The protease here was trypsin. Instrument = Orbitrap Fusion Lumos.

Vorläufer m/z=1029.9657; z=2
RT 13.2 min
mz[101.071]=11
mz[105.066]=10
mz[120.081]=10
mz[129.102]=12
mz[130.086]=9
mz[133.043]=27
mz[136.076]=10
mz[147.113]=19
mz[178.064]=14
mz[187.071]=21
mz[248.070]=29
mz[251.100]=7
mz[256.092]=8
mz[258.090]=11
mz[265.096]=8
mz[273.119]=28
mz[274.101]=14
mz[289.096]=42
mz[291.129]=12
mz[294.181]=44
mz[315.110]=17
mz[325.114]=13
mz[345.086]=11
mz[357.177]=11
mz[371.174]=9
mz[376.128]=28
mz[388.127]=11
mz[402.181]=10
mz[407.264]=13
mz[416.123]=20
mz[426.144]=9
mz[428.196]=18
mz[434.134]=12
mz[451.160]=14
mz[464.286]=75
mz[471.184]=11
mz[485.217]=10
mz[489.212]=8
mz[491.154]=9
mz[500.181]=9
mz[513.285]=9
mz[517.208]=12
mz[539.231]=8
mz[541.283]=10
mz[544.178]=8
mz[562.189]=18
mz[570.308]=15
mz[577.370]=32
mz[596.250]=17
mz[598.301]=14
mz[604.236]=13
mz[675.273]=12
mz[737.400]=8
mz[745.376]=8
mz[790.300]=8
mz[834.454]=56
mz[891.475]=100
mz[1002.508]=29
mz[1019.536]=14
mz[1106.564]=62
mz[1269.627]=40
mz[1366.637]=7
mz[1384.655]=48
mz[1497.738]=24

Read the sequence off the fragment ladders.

In neutral form, the 2+ precursor at m/z 1029.9657 has a mass of 2057.917 Da.

y ladder (C-terminus first), start = water + proton (19.018):
y1 147.113: +128.095 = K
y2 294.181: +147.068 = F
y3 407.264: +113.083 = L/I
y4 464.286: +57.022 = G
y5 577.370: +113.084 = L/I
y6 737.400: +160.030 = C(+57.02)
y7 834.454: +97.054 = P
y8 891.475: +57.021 = G
y9 1019.536: +128.061 = Q
y10 1106.564: +87.028 = S
y11 1269.627: +163.063 = Y
y12 1384.655: +115.028 = D
y13 1497.738: +113.083 = L/I
Last y ion to whole peptide (MH+): 561.19 = a gap, left open

b series read N-terminus first; origin at a proton (1.007):
b 187.071: +186.064 = possibly W, or A + D, or E + G (order not shown)
b 274.101: +87.030 = S
b 434.134: +160.033 = C(+57.02)
b 562.189: +128.055 = Q
b 675.273: +113.084 = L/I
b 790.300: +115.027 = D

These singly charged ions give only part of the sequence: [186.064 Da]SC[+57.0215]QLDYSQGPC[+57.0215]LGLFK. Any L could be I.

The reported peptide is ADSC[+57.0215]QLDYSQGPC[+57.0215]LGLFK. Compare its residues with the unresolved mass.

AD weighs 186.064, for the gap of 186.064.
Whole peptide: calculated 2057.919 Da, measured 2057.917.

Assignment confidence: confident
Peak identities: 891.475: y(8)+, 464.286: y(4)+, 1106.564: y(10)+, 834.454: y(7)+, 1384.655: y(12)+, 294.181: y(2)+, 289.096: int(C[+57.0215]Q), 1269.627: y(11)+, 577.370: y(5)+, 1002.508: y(9)-NH3+, 248.070: int(SC[+57.0215]), 273.119: int(SQG), 376.128: int(SC[+57.0215]Q), 133.043: imm(C(cam)), 1497.738: y(13)+, 187.071: b(2)+, 416.123: b(4)-H2O+, 147.113: y(1)+, 562.189: b(5)+, 428.196: int(GPC[+57.0215]L), 315.110: int(GPC[+57.0215]), 274.101: b(3)+, 1019.536: y(9)+, 407.264: y(3)+, 675.273: b(6)+, 434.134: b(4)+, 129.102: y(1)-H2O+, 517.208: int(C[+57.0215]QLD), 101.071: imm(Q), 258.090: int(PC[+57.0215]), 357.177: int(QLD), 136.076: imm(Y), 541.283: int(PC[+57.0215]LGL), 120.081: imm(F), 402.181: int(C[+57.0215]QL), 491.154: int(DSC[+57.0215]Q), 371.174: int(PC[+57.0215]L), 130.086: y(1)-NH3+, 790.300: b(7)+, 256.092: b(3)-H2O+, 544.178: b(5)-H2O+, 489.212: int(SC[+57.0215]QL), 737.400: y(6)+, 1366.637: y(12)-H2O+, 251.100: int(YS)